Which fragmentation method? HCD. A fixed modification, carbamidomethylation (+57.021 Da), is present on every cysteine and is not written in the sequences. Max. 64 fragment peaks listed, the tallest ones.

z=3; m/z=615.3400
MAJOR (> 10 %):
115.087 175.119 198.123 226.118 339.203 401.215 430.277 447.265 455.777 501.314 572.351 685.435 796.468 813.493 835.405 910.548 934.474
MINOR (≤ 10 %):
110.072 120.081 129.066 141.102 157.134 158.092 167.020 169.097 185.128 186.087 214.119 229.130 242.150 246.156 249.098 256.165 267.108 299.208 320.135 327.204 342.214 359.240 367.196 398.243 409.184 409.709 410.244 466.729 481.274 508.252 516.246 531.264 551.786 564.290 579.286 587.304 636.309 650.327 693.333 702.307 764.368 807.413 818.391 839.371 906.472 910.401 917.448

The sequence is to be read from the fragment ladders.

The precursor has m/z 615.3400 and charge 3+, which gives a neutral mass of 1842.998 Da.

y ions, from the C-terminus, starting at water plus a proton (19.018):
y1 175.119: +156.101 = R
y2 246.156: +71.037 = A
y3 359.240: +113.084 = L/I
y4 430.277: +71.037 = A
y5 501.314: +71.037 = A
y6 572.351: +71.037 = A
y7 685.435: +113.084 = L/I
y8 813.493: +128.058 = Q
y9 910.548: +97.055 = P
How far from the last y ion to MH+? 933.46 = a gap (residues unknown)

b ions in order from the N-terminus, measured from a proton (1.007):
b2 186.087: +185.080 = maybe A + N, or G + Q; order not shown
b(n) 564.290: +378.203 = a gap (residues unknown)
b(n) 693.333: +129.043 = E
b(n) 764.368: +71.035 = A
b(n) 835.405: +71.037 = A
b(n) 934.474: +99.069 = V

That gives <gap 185.080><gap 378.203>EAAVPQLAAALAR; these steps do not settle the rest. Leu and Ile weigh the same, so both are written L.

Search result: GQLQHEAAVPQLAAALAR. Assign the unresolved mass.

GQ accounts for the 185.080 gap (calc. 185.080).
LQH accounts for the 378.203 gap (calc. 378.202).
Peptide mass: 1843.006 Da (calculated).

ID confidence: 0.99
Identified fragments:
y1: 175.12
y2: 246.16
y3: 359.24
y4: 430.28
y5: 501.31
y6: 572.35
y7: 685.44
y8: 813.49
y9: 910.55
y9++: 455.78
b2: 186.09
b5: 564.29
b6: 693.33
b7: 764.37
b8: 835.41
b9: 934.47
y2-NH3: 229.13
y3-NH3: 342.21
y8-NH3: 796.47
y9-NH3++: 447.27
b9-NH3: 917.45
a2: 158.09
a8: 807.41
internal LA-CO: 157.13
internal LA: 185.13
internal PQ-CO: 198.12
internal AAA: 214.12
internal PQ: 226.12
internal QL: 242.15
internal HE-H2O: 249.10
internal LAA: 256.17
internal HE: 267.11
internal LAAA: 327.20
internal PQL: 339.20
internal HEAA: 409.18
internal PQLAA: 481.27
internal LQHE: 508.25
immonium H: 110.07